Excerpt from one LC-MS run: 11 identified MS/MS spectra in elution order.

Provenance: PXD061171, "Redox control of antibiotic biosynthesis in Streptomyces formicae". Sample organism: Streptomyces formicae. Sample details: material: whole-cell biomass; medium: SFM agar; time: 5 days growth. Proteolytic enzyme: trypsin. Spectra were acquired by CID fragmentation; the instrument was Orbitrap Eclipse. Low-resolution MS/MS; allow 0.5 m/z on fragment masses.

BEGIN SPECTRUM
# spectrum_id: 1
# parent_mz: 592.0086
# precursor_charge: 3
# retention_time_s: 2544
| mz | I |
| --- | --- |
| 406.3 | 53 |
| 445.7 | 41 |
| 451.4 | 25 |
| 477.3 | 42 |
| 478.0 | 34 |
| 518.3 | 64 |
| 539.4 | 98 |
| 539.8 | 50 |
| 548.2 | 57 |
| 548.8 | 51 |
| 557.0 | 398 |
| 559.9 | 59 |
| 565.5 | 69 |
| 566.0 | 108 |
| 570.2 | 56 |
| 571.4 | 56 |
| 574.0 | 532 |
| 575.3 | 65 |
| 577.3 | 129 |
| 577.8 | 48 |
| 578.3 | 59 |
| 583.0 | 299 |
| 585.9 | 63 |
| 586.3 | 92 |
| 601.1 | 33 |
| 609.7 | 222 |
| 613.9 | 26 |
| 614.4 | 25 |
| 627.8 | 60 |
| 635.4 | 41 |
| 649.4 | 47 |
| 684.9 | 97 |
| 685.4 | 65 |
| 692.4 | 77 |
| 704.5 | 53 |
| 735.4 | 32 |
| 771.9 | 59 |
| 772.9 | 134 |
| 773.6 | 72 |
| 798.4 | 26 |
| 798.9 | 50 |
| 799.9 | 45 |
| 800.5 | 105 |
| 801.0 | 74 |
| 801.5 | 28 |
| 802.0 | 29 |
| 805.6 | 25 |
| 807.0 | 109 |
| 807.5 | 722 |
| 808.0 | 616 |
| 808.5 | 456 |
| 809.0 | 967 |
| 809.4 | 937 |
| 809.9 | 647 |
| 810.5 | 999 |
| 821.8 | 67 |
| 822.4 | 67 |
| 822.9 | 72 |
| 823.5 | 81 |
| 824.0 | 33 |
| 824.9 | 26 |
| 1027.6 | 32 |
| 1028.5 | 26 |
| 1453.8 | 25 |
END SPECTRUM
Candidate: [TMTpro]-TAASGPYTGGK[TMTpro]R
Probability correct: 0.90
Chemical formula: C65[13C]14H130N18[15N]4O23 | Calculated monoisotopic mass: 1773.0030 Da | Precursor mass error: +0.5 ppm | Explained intensity: 8% | Bond coverage: 7 of 11 | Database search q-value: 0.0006 | Protein: Ferric nitrobindin-like protein (KY5_3785c, A0A291QBG2) | Order not shown by the fragments: P6-Y7, T8-K11
Peaks accounted for: {"800.5": "b11++", "684.9": "y11++", "586.3": "precursor-H2O+++", "692.4": "b5", "822.4": "y5", "548.2": "b3", "704.5": "y4-NH3", "406.3": "b1", "649.4": "y10++", "477.3": "b2", "635.4": "b4", "613.9": "y9++"}

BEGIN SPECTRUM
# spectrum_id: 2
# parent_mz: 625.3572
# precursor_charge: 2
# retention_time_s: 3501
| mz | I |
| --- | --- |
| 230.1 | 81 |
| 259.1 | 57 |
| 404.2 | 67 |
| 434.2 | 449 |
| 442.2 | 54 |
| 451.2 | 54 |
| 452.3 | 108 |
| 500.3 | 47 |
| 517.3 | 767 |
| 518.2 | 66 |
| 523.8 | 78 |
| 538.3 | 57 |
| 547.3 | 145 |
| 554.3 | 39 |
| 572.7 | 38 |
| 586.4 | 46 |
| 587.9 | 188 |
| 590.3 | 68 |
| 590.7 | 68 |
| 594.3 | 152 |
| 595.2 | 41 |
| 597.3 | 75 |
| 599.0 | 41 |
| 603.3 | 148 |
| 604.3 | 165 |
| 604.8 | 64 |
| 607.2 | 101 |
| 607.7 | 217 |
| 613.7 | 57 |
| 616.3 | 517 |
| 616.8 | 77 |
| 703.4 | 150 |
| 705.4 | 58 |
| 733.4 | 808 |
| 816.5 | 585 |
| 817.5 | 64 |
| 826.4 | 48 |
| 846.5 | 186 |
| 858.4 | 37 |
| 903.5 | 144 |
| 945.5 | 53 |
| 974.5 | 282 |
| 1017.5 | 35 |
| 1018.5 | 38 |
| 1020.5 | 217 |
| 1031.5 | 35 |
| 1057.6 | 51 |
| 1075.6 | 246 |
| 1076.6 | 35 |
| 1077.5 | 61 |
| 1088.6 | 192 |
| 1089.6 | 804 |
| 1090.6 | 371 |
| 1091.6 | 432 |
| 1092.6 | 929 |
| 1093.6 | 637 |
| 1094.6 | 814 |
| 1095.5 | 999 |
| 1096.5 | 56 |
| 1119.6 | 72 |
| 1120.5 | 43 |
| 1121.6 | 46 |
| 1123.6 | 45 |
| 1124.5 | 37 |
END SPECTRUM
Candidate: [TMTpro]-ELGELGATR
Probability correct: 0.99
Chemical formula: C47[13C]7H93N13[15N]2O18 | Calculated monoisotopic mass: 1248.6999 Da | Precursor mass error: -0.0 ppm | Explained intensity: 38% | Bond coverage: 8 of 8 | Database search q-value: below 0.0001 | Protein: Putative carboxyvinyl-carboxyphosphonate phosphorylmutase (KY5_4925c, A0A291QER4) | Order not shown by the fragments: none
Peaks accounted for: {"733.4": "b4", "517.3": "y5", "816.5": "y8", "616.3": "precursor-H2O++", "434.2": "b1", "974.5": "b7", "1075.6": "b8", "846.5": "b5", "604.3": "b3", "703.4": "y7", "547.3": "b2", "903.5": "b6", "404.2": "y4", "518.2": "y5 isotope", "817.5": "y8 isotope", "705.4": "a4", "1057.6": "b8-H2O", "500.3": "y5-NH3", "586.4": "b3-H2O", "1076.6": "b8 isotope"}

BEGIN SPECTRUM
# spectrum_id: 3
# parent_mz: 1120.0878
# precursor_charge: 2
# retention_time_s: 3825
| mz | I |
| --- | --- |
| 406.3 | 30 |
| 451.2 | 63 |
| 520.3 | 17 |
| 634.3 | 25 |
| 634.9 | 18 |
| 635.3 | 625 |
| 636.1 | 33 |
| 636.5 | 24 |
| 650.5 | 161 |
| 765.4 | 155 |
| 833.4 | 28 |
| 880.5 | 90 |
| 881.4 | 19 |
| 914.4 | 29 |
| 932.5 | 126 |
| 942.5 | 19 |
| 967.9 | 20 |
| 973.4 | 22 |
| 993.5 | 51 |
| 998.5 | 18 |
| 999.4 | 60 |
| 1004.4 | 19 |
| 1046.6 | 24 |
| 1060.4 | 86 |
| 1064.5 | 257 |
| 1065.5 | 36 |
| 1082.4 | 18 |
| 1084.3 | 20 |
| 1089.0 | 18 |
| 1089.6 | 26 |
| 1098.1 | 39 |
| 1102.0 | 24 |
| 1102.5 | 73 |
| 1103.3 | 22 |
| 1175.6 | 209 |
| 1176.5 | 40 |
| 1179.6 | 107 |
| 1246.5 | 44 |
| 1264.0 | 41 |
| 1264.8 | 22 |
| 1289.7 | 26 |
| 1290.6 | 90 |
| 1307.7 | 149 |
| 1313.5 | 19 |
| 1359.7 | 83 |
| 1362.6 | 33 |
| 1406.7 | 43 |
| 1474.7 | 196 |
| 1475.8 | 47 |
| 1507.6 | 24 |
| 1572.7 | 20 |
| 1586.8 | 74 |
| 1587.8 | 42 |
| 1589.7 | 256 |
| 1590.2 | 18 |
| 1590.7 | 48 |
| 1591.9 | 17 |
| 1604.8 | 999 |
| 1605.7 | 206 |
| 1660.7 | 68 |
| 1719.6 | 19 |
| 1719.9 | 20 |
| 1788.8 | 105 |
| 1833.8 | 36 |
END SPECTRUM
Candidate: [TMTpro]-TNDPTVQDALDDAQK[TMTpro]
Probability correct: 0.99
Chemical formula: C82[13C]14H157N21[15N]4O35 | Calculated monoisotopic mass: 2238.1625 Da | Precursor mass error: -0.6 ppm | Explained intensity: 86% | Bond coverage: 14 of 14 | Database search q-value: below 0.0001 | Protein: UPF0182 protein KY5_5326 (KY5_5326, A0A291QFT9) | Order not shown by the fragments: none
Peaks accounted for: {"1604.8": "y12", "635.3": "b3", "1064.5": "y7", "1589.7": "b12", "1175.6": "b8", "1605.7": "y12 isotope", "1474.7": "b11", "650.5": "y3", "765.4": "y4", "1307.7": "y9", "932.5": "b6", "1179.6": "y8", "1788.8": "b14", "880.5": "y5", "1290.6": "y9-NH3", "1060.4": "b7", "1359.7": "b10", "1586.8": "y12-H2O", "1660.7": "b13", "451.2": "y1", "993.5": "y6", "1475.8": "b11 isotope", "1246.5": "b9", "1406.7": "y10", "1176.5": "b8 isotope", "1833.8": "y14", "1065.5": "y7 isotope", "406.3": "b1", "914.4": "b6-H2O", "833.4": "b5", "1289.7": "y9-H2O", "1507.6": "y11", "1046.6": "y7-H2O", "1572.7": "b12-NH3", "1719.9": "y13", "881.4": "y5 isotope", "520.3": "b2"}

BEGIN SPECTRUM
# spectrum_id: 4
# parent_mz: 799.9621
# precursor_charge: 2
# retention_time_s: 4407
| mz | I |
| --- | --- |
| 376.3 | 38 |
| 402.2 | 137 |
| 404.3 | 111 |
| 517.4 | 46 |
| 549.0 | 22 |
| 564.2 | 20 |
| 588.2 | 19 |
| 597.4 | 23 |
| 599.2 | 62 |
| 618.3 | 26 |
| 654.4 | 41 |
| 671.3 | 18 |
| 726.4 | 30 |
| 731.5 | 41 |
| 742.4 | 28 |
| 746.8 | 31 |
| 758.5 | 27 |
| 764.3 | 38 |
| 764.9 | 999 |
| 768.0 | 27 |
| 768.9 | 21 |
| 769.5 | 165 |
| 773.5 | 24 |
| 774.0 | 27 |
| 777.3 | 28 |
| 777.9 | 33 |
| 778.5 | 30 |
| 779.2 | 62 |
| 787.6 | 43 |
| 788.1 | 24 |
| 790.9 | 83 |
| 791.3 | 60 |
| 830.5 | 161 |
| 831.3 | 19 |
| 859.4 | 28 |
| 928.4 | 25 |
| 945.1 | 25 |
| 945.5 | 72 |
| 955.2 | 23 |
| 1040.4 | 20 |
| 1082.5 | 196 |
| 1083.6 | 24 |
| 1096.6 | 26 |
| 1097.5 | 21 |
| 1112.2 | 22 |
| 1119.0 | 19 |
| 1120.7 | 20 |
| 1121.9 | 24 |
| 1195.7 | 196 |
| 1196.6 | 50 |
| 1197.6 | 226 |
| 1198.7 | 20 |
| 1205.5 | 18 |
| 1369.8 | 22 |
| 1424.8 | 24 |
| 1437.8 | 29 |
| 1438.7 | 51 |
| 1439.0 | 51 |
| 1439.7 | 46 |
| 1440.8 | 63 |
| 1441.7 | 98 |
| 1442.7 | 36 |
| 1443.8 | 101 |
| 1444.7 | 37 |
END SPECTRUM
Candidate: [TMTpro]-VLHDVLTDVQR
Probability correct: 0.99
Chemical formula: C64[13C]7H120N18[15N]2O21 | Calculated monoisotopic mass: 1597.9112 Da | Precursor mass error: -1.0 ppm | Explained intensity: 39% | Bond coverage: 8 of 10 | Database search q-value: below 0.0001 | Protein: tRNA(Ile)-lysidine synthase (tilS, A0A291QD92) | Order not shown by the fragments: T7-D8, V9-Q10
Peaks accounted for: {"1197.6": "b8", "1195.7": "y10", "1082.5": "y9", "769.5": "b4", "830.5": "y7", "402.2": "y3", "404.3": "b1", "790.9": "precursor-H2O++", "945.5": "y8", "1196.6": "y10 isotope", "654.4": "b3", "731.5": "y6", "376.3": "a1", "618.3": "y5", "1424.8": "b10", "1083.6": "y9 isotope", "1198.7": "b8 isotope", "831.3": "y7 isotope"}

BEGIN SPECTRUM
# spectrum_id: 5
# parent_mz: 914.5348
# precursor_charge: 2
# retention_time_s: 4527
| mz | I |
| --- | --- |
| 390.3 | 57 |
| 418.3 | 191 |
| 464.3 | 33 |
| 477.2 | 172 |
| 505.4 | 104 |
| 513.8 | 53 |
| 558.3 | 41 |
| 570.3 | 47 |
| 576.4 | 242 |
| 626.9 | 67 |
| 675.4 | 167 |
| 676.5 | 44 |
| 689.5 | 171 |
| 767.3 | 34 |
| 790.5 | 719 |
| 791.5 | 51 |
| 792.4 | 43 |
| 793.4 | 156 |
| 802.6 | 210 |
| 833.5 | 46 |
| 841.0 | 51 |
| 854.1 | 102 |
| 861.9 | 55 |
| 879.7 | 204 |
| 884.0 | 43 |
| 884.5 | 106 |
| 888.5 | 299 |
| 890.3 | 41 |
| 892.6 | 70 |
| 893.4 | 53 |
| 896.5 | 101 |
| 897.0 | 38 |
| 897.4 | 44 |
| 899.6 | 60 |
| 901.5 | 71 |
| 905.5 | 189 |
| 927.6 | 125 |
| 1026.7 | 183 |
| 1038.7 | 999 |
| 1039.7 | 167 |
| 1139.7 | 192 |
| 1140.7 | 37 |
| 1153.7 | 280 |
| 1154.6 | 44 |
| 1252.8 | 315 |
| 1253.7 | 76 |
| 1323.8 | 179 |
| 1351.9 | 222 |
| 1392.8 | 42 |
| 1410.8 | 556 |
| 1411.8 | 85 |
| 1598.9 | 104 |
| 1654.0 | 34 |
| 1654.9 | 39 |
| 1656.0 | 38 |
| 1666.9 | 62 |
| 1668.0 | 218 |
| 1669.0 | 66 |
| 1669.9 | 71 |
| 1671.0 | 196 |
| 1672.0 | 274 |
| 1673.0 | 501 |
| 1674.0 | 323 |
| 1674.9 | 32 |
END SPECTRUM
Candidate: [TMTpro]-LSAVDHVILVGGSTR
Probability correct: 0.99
Chemical formula: C74[13C]7H139N21[15N]2O24 | Calculated monoisotopic mass: 1827.0539 Da | Precursor mass error: +0.6 ppm | Explained intensity: 64% | Bond coverage: 10 of 14 | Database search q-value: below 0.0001 | Protein: Chaperone protein DnaK (dnaK, A0A291QK95) | Order not shown by the fragments: L9-V10, G11-T14
Peaks accounted for: {"1038.7": "y10", "790.5": "b5", "1410.8": "y14", "1252.8": "y12", "1153.7": "y11", "576.4": "y6 or b3", "1351.9": "b10", "802.6": "y8", "1139.7": "b8", "418.3": "b1", "905.5": "precursor-H2O++", "1026.7": "b7", "1323.8": "y13", "477.2": "y5", "689.5": "y7", "675.4": "b4", "1039.7": "y10 isotope", "927.6": "b6", "884.5": "y9-NH3", "505.4": "b2", "1411.8": "y14 isotope", "1253.7": "y12 isotope", "901.5": "y9", "899.6": "a6", "390.3": "a1", "791.5": "b5 isotope", "1154.6": "y11 isotope", "676.5": "b4 isotope", "1392.8": "y14-H2O", "1654.9": "b14 isotope", "1140.7": "b8 isotope", "1654.0": "b14"}

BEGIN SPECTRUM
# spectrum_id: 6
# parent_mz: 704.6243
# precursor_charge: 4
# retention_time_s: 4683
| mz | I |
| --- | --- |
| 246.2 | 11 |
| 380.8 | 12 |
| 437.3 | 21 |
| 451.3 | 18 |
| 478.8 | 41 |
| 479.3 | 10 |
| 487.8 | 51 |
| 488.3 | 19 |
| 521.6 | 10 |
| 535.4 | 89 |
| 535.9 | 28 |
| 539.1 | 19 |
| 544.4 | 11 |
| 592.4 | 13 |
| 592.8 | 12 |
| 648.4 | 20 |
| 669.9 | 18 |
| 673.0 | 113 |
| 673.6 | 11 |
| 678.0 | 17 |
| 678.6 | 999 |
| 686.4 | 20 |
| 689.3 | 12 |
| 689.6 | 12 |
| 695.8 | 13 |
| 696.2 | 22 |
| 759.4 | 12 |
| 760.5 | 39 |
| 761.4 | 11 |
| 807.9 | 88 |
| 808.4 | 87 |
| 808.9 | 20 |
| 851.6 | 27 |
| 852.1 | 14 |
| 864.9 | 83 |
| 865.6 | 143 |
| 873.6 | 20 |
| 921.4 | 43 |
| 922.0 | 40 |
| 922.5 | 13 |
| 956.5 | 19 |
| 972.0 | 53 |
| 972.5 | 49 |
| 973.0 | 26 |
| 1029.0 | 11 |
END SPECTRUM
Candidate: [TMTpro]-LGVDALTINPGLDESRPTETADAR
Probability correct: 0.90
Chemical formula: C113[13C]7H200N32[15N]2O43 | Calculated monoisotopic mass: 2814.4684 Da | Precursor mass error: -0.1 ppm | Explained intensity: 55% | Bond coverage: 6 of 23 | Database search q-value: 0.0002 | Protein: Mannose-1-phosphate guanylyltransferase / Phosphomannomutase (KY5_1117c, A0A291Q3S1) | Order not shown by the fragments: L1-A5, P10-G11, L12-R24
Peaks accounted for: {"678.6": "b11++", "807.9": "y15++", "864.9": "y16++", "972.0": "y18++", "921.4": "y17++", "760.5": "b5", "873.6": "b6", "761.4": "b5 isotope"}

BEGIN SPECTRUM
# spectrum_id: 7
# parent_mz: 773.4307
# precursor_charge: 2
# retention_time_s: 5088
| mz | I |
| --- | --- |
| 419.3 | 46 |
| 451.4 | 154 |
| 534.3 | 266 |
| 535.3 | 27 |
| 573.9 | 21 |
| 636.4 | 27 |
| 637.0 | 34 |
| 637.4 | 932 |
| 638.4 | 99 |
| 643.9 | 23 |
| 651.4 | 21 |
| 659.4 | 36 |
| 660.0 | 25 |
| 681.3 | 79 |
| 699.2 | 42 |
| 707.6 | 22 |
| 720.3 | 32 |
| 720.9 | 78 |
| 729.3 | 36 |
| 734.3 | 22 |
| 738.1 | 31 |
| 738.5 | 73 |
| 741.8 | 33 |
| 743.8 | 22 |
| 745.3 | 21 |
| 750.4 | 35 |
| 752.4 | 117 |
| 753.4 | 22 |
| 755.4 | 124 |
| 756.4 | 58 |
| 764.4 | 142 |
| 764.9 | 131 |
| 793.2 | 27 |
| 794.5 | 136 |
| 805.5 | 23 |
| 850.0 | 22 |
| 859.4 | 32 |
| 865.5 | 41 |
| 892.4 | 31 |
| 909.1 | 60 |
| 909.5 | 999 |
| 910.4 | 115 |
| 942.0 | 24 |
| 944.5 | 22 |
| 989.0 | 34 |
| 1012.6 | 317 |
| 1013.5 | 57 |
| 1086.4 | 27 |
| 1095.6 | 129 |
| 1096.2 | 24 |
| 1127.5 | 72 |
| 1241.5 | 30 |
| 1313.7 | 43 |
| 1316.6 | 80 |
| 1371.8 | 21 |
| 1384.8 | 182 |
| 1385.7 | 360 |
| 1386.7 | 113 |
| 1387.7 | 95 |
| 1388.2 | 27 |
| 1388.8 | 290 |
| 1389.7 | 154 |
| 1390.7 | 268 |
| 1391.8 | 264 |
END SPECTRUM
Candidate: [TMTpro]-NDFLDWK[TMTpro]
Probability correct: 0.99
Chemical formula: C60[13C]14H110N12[15N]4O19 | Calculated monoisotopic mass: 1544.8484 Da | Precursor mass error: -1.0 ppm | Explained intensity: 54% | Bond coverage: 6 of 6 | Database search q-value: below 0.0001 | Protein: Putative sugar binding secreted protein (KY5_2940, A0A291Q8S2) | Order not shown by the fragments: none
Peaks accounted for: {"909.5": "b5", "637.4": "y2", "1012.6": "y5", "534.3": "b2", "451.4": "y1", "764.4": "precursor-H2O++", "794.5": "b4", "1095.6": "b6", "752.4": "y3", "910.4": "b5 isotope", "638.4": "y2 isotope", "681.3": "b3", "1013.5": "y5 isotope", "419.3": "b1", "865.5": "y4", "892.4": "b5-NH3", "535.3": "b2 isotope", "753.4": "y3 isotope", "734.3": "y3-H2O"}

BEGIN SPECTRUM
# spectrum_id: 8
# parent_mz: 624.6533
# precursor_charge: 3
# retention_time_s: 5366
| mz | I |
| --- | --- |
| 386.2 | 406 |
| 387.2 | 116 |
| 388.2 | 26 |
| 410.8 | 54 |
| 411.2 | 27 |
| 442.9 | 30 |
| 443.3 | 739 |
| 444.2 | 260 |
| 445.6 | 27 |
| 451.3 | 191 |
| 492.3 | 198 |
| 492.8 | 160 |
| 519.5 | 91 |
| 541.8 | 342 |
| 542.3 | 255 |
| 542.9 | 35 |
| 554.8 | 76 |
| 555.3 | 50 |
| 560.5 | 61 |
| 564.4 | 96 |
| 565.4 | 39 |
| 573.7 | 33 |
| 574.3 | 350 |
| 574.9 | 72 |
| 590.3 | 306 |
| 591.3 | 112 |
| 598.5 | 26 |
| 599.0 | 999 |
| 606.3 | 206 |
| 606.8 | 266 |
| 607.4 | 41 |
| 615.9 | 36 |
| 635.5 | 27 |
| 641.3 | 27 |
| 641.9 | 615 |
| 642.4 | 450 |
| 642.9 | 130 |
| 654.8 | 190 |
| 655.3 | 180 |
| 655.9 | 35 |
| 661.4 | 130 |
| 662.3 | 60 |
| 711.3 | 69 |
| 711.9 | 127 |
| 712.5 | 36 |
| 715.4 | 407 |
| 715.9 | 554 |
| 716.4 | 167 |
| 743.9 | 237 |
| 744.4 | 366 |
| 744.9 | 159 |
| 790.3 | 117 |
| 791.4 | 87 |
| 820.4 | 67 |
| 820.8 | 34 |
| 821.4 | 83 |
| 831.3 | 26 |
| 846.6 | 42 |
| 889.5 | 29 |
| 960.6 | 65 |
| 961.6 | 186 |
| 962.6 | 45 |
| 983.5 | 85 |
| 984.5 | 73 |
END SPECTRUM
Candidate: [TMTpro]-DSIEAYVEAFGPGGR
Probability correct: 0.90
Chemical formula: C77[13C]7H127N19[15N]2O27 | Calculated monoisotopic mass: 1870.9386 Da | Precursor mass error: -0.3 ppm | Explained intensity: 42% | Bond coverage: 8 of 14 | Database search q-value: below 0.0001 | Protein: DeoR-family transcriptional regulator (KY5_1439c, A0A291Q4N6) | Order not shown by the fragments: D1-A5, P12-G13, G14-R15
Peaks accounted for: {"443.3": "y5", "641.9": "b9++", "715.4": "b10++", "386.2": "y4", "744.4": "b11++", "541.8": "b7++", "590.3": "y6", "444.2": "y5 isotope", "606.3": "b8++", "661.4": "y7", "790.3": "y8", "387.2": "y4 isotope", "591.3": "y6 isotope", "983.5": "b6", "821.4": "b13++", "820.4": "b5", "662.3": "y7 isotope", "889.5": "y9"}

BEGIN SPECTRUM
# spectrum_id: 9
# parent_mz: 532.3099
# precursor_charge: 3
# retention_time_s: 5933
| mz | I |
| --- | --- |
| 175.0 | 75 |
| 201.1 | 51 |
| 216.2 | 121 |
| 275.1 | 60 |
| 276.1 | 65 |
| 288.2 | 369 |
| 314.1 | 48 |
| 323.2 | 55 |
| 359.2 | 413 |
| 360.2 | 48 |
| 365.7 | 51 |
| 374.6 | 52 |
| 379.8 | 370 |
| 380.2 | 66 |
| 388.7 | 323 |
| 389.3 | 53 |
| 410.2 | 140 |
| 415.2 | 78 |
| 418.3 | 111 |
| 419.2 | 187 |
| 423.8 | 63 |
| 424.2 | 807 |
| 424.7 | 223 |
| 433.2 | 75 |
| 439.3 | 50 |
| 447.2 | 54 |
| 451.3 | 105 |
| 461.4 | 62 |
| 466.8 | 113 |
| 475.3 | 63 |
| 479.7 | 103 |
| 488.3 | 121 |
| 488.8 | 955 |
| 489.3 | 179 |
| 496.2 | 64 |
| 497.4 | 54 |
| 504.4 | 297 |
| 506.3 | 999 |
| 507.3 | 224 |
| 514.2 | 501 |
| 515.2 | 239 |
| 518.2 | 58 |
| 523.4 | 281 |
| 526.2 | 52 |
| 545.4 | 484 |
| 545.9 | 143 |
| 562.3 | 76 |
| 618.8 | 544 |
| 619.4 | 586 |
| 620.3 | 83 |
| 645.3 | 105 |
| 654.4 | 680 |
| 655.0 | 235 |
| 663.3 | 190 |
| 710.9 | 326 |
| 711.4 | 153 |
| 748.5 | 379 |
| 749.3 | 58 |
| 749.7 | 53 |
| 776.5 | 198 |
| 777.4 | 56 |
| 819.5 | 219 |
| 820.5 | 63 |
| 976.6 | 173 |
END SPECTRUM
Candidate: [TMTpro]-EGATLAELFALR
Probability correct: 0.99
Chemical formula: C66[13C]7H120N16[15N]2O21 | Calculated monoisotopic mass: 1593.9051 Da | Precursor mass error: +1.7 ppm | Explained intensity: 66% | Bond coverage: 9 of 11 | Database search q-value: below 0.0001 | Protein: Putative ATPase (KY5_1602, A0A291Q4D4) | Order not shown by the fragments: E1-A3
Peaks accounted for: {"506.3": "y4", "488.8": "b7++", "424.2": "b6++", "654.4": "b10++", "619.4": "y5", "618.8": "b9++", "545.4": "b8++", "359.2": "y3", "748.5": "y6", "288.2": "y2", "710.9": "b11++", "507.3": "y4 isotope", "819.5": "y7", "776.5": "b5", "663.3": "b4", "976.6": "b7", "410.2": "y7++", "488.3": "y4-H2O", "466.8": "y8++", "645.3": "b4-H2O or b10-H2O++", "479.7": "b7-H2O++", "620.3": "y5 isotope", "415.2": "b6-H2O++", "562.3": "b3", "175.0": "y1", "820.5": "y7 isotope", "749.3": "y6 isotope", "777.4": "b5 isotope", "374.6": "y6++", "365.7": "y6-H2O++", "360.2": "y3 isotope"}

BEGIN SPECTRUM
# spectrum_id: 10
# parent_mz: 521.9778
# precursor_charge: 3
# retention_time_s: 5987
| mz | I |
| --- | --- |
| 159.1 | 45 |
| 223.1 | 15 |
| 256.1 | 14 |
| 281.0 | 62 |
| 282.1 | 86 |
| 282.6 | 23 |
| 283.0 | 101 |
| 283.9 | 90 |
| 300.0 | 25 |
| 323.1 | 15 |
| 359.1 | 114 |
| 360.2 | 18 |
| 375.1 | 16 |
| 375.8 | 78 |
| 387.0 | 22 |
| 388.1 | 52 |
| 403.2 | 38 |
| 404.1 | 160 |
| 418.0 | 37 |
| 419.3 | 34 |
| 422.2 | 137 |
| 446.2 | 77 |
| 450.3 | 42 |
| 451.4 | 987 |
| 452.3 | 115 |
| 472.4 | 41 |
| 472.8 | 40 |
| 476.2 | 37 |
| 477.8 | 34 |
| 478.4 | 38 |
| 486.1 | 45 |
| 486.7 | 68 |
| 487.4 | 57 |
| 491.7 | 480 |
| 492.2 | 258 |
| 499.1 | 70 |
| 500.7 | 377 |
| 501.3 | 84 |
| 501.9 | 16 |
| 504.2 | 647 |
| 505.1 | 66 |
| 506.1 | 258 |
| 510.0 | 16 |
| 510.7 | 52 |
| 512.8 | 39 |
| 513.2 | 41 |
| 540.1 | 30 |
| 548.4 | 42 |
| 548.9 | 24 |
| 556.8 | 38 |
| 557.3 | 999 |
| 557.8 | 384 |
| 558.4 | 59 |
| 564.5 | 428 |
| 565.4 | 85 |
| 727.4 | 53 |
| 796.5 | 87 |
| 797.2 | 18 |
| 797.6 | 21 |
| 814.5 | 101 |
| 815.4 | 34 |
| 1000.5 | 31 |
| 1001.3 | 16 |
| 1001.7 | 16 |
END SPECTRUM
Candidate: [TMTpro]-GFFASWLK[TMTpro]
Probability correct: 0.98
Chemical formula: C65[13C]14H116N12[15N]4O16 | Calculated monoisotopic mass: 1562.9106 Da | Precursor mass error: +0.6 ppm | Explained intensity: 53% | Bond coverage: 4 of 7 | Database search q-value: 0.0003 | Protein: ABC-type dipeptide transport system, periplasmic component (KY5_2634, A0A291Q7R3) | Order not shown by the fragments: G1-A4
Peaks accounted for: {"557.3": "b7++", "451.4": "y1", "491.7": "b6-H2O++", "564.5": "y2", "500.7": "b6++", "452.3": "y1 isotope", "814.5": "b5", "283.0": "y2++", "796.5": "b5-H2O", "565.4": "y2 isotope", "375.8": "y3++", "727.4": "b4", "159.1": "imm(W)", "815.4": "b5 isotope", "1000.5": "b6", "1001.3": "b6 isotope"}

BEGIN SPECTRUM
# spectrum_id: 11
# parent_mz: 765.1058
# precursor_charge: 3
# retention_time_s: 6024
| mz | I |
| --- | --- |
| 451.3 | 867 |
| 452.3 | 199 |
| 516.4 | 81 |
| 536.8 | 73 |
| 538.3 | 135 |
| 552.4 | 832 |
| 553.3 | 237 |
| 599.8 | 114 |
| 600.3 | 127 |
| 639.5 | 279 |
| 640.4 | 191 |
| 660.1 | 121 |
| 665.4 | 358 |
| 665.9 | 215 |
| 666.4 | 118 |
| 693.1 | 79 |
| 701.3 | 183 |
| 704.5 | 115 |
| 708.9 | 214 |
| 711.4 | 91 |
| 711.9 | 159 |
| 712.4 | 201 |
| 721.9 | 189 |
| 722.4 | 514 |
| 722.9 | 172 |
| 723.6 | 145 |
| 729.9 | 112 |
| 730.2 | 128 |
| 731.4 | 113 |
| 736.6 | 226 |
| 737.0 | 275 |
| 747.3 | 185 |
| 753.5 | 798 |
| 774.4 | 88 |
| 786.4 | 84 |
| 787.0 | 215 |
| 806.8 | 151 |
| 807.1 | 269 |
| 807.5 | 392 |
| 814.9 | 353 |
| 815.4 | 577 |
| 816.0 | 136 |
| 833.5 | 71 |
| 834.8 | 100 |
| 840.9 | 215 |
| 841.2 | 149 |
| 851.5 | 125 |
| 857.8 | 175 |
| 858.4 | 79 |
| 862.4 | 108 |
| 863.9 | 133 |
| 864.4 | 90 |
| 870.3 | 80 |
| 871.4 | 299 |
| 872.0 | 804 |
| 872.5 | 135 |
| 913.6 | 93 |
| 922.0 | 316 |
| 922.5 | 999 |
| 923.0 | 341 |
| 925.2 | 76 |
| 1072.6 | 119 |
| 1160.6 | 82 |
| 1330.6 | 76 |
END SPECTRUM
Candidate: [TMTpro]-GGGAGGSNPLSGLLEGLTK[TMTpro]
Probability correct: 0.90
Chemical formula: C87[13C]14H171N23[15N]4O32 | Calculated monoisotopic mass: 2292.2935 Da | Precursor mass error: +0.9 ppm | Explained intensity: 43% | Bond coverage: 7 of 18 | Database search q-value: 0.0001 | Protein: DUF937 domain-containing protein (KY5_1660c, A0A291Q570) | Order not shown by the fragments: G1-N8, P9-L10, S11-L14
Peaks accounted for: {"922.5": "b18++", "451.3": "y1", "552.4": "y2", "872.0": "b17++", "815.4": "b16++", "722.4": "y4", "665.4": "y3 or b13++", "553.3": "y2 isotope", "452.3": "y1 isotope", "721.9": "b14++", "851.5": "y5", "1072.6": "b10", "704.5": "y4-H2O", "599.8": "b12-H2O++", "862.4": "b8", "786.4": "b15++", "536.8": "b10++", "833.5": "y5-H2O"}